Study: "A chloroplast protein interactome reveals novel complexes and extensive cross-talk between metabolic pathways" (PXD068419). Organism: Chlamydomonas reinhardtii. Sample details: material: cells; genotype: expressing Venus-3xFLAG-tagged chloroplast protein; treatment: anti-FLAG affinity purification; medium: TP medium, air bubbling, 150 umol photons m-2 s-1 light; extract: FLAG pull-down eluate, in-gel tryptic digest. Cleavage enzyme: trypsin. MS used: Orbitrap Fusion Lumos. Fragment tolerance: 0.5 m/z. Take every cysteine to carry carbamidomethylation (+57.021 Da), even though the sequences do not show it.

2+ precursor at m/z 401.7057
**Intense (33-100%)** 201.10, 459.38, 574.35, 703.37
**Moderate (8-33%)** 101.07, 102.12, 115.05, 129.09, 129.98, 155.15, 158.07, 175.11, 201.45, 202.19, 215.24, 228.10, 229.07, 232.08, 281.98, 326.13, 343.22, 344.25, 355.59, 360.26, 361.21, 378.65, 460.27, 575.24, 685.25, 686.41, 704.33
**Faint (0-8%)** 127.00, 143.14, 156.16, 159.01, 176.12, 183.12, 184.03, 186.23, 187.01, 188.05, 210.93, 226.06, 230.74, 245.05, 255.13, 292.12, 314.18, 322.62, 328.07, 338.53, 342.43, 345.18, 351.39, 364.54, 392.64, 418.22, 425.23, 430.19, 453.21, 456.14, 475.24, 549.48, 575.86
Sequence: VEDVQGR (99%)
Mods: none; Chemical formula: C32H55N11O13; Calculated monoisotopic mass: 801.3981 Da; Intensity explained: 58%; Taxon: Chlamydomonas reinhardtii; Order not fixed by the main ion series: none
What each peak is:
158.07  y1-NH3
175.11  y1
201.10  a2
215.24  y2-NH3
229.07  b2
232.08  y2
326.13  b3-H2O
343.22  y3-NH3 or y6-H2O++
344.25  b3
360.26  y3
425.23  b4-H2O
459.38  y4
460.27  y4 isotope
574.35  y5
575.24  y5 isotope
686.41  y6-NH3
703.37  y6